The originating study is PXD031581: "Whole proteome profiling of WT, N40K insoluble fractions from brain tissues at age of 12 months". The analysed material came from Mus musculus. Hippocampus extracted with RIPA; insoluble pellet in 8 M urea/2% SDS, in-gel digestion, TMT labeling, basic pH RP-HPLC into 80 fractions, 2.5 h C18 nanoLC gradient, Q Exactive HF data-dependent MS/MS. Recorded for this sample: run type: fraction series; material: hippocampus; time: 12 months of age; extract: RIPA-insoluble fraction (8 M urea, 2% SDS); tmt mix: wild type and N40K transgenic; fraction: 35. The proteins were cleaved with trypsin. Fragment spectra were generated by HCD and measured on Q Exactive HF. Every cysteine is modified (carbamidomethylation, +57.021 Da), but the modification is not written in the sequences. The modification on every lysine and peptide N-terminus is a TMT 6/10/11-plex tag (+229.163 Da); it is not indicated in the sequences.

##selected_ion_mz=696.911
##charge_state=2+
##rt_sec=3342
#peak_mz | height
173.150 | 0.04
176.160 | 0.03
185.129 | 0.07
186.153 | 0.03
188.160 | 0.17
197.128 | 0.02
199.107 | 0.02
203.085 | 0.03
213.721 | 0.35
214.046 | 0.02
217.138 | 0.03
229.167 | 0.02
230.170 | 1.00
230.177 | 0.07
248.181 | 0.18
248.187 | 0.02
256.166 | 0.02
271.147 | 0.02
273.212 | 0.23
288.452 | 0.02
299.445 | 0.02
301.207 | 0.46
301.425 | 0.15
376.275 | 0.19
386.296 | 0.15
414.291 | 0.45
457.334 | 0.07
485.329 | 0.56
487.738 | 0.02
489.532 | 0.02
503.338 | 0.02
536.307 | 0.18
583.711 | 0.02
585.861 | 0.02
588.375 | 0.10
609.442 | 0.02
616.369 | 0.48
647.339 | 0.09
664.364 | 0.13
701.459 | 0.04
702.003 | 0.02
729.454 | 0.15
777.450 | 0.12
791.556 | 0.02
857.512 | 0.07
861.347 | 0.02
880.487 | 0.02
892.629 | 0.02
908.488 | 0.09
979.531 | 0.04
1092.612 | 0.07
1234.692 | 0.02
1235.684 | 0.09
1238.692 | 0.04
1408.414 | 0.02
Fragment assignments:
- y1 +K, 376.275
- y2 +C, 536.307
- y3 +Q, 664.364
- y4 +I, 777.450
- y5 +M, 908.488
- y6 +A, 979.531
- y7 +L, 1092.612
- b1 +A, 301.207
- b2 +L, 414.291
- b3 +A, 485.329
- b4 +M, 616.369
- b5 +I, 729.454
- b6 +Q, 857.512
- y3-NH3, 647.339
- a1, 273.212
- a2, 386.296
- a3, 457.334
- a4, 588.375
- a5, 701.459
- int(LA), 185.129
- int(AM), 203.085
- tag ion, 230.170
Proposed sequence: ALAMIQCK
Probability: 99%
Elemental formula: C55[13C]8H111N13[15N]2O15S2
Intensity explained: 75%
Bond coverage: 7 of 7
Protein: V-type proton ATPase subunit H (Atp6v1h, Q8BVE3)
Location: 306-313
Organism: Mus musculus
Observed mass: 1391.807 Da
Specificity: one end was not made by the enzyme
Residues the ladder does not order: none